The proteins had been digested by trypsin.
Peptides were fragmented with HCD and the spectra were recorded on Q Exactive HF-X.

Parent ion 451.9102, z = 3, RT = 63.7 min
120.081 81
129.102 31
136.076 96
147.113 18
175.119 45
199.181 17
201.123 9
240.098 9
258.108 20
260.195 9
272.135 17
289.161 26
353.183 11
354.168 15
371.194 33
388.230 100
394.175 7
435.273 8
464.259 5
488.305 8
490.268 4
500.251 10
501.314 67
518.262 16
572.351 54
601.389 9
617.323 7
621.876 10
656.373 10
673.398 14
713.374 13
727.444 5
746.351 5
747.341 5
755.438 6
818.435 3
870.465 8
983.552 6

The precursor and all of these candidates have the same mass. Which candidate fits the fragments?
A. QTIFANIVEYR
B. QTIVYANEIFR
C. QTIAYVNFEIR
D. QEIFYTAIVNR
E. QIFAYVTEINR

D, which is QEIFYTAIVNR. In terms of matched b and y ions, the counts are 2 for A, 2 for B, 1 for C, 9 for D and 2 for E.

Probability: 0.99
Fragment assignments: immonium F 120.08; immonium Y 136.08; y1 175.12; b2-H2O 240.10; b2 258.11; y2-NH3 272.14; y2 289.16; b3-H2O 353.18; b3-NH3 354.17; b3 371.19; y3 388.23; a4 490.27; b4-H2O 500.25; y4 501.31; b4 518.26; y5 572.35; y6-NH3 656.37; y6 673.40
Further peaks fit a co-eluting peptide: ILREGSVLDILK (3+), giving y1 147.11; y2 260.20; y4 488.31; y5 601.39; b7 755.44; b9 983.55